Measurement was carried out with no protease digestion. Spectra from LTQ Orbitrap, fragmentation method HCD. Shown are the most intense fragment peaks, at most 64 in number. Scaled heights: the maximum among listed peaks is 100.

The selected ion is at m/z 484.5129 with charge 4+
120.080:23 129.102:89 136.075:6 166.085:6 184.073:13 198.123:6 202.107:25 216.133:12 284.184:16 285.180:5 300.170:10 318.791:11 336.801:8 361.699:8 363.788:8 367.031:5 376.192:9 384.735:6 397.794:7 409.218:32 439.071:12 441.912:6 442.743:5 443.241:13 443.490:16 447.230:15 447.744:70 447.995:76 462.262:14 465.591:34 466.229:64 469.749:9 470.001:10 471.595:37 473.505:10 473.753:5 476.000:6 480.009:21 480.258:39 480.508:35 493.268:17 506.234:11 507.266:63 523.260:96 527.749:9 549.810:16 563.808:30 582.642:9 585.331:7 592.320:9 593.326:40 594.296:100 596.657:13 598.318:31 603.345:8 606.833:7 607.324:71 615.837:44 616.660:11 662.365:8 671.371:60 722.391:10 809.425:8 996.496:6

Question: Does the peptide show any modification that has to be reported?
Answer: No, none.

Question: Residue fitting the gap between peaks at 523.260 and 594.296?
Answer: The gap amounts to 71.036; the matching residue is alanine (A) at residue mass 71.037.

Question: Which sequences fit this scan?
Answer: ATNRRVWELSKANSRF
Est. probability: 99%
Runners-up: none in contention

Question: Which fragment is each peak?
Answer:
| m/z | ion |
|---|---|
| 166.085 | y1+ |
| 409.218 | y3+ |
| 523.260 | y4+ |
| 594.296 | y5+ |
| 722.391 | y6+ |
| 361.699 | y6++ |
| 809.425 | y7+ |
| 300.170 | b5++ |
| 442.743 | b7++ |
| 507.266 | b8++ |
| 563.808 | b9++ |
| 607.324 | b10++ |
| 671.371 | b11++ |
| 471.595 | b12+++ |
| 506.234 | y4-NH3+ |
| 996.496 | b8-NH3+ |
| 598.318 | b10-H2O++ |
| 662.365 | b11-H2O++ |
| 480.009 | precursor-H2O++++ |
| 480.258 | precursor-NH3++++ |
| 198.123 | int(SK-H2O) |
| 216.133 | int(SK) |
| 120.080 | imm. F |
| 480.508 | precursor-NH3++++ iso1 |

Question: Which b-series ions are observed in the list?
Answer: b5, b7, b8, b9, b10, b11 and b12.

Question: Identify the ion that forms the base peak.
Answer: m/z 594.296 is y5+: the last 5 residues (ANSRF), charge 1+.

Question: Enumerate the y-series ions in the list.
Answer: y1, y3, y4, y5, y6 and y7.